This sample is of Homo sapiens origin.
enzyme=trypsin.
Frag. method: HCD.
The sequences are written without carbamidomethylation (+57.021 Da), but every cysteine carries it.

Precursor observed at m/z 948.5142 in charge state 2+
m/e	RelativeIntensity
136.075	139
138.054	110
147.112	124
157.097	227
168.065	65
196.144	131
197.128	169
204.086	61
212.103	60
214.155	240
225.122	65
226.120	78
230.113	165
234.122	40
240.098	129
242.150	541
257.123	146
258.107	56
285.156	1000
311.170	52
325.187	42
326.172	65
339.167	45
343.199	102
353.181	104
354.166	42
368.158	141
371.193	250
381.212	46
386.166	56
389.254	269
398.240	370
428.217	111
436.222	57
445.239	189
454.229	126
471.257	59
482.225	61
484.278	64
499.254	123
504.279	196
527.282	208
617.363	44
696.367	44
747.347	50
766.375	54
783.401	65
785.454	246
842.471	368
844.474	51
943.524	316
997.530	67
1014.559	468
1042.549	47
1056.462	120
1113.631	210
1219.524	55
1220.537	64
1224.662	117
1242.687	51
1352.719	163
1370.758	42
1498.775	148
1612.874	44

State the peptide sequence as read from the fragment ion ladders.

For precursor m/z 948.5142 and charge 2+: neutral mass 1895.014 Da.

Series: y; read from: C-terminus; start: water plus a proton (19.018):
y1 147.112: +128.094 = K
y3 389.254: +242.142 = a mass that would fit E + L/I, or K + N
y4 504.279: +115.025 = D
y5 617.363: +113.084 = L/I
y7 785.454: +168.091 = a mass that would fit A + P
y8 842.471: +57.017 = G
y9 943.524: +101.053 = T
y10 1014.559: +71.035 = A
y11 1113.631: +99.072 = V
y(n) 1498.775: +385.144 = an unassigned stretch
MH+ exceeds the last y ion by 397.25, corresponding to an unassigned stretch

The b-ion series, read from the N-terminus, with a start of 1.007 (one proton):
b(n) 157.097: +156.090 = a mass that would fit R, or G + V
b(n) 285.156: +128.059 = Q
b(n) 398.240: +113.084 = L/I
b(n) 527.282: +129.042 = E
b(n) 783.401: +256.119 = a mass that would fit Q + Q

So far the sequence reads [156.090]QLE[256.119]VATG[168.091]LD[242.142]K, with masses in place of the unread parts. L is written for L/I.

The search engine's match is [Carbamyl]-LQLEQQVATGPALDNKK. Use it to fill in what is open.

[Carbamyl]-L weighs 156.090, for the gap of 156.090.
QQ weighs 256.117, for the gap of 256.119.
PA weighs 168.090, for the gap of 168.091.
NK weighs 242.138, for the gap of 242.142.
Calculated mass 1895.011 Da; observed 1895.014 Da.

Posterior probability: 0.99
Ions assigned: y1 (147.112), b1 (157.097), internal ATG-H2O (212.103), internal QL-CO (214.155), internal GPA (226.120), internal ATG (230.113), internal EQ-H2O (240.098), internal QL (242.150), internal QQ (257.123), internal EQ (258.107), b2 (285.156), internal QLE-H2O (353.181), internal EQQ-H2O (368.158), internal QLE (371.193), b3-NH3 (381.212), internal EQQ (386.166), y3 (389.254), b3 (398.240), internal LDNK (471.257), internal QLEQ (499.254), y4 (504.279), b4 (527.282), y5 (617.363), b6-NH3 (766.375), b6 (783.401), y7 (785.454), y8 (842.471), y9 (943.524), y10-NH3 (997.530), y10 (1014.559), y11 (1113.631), y12-NH3 (1224.662), y13-NH3 (1352.719), y14 (1498.775)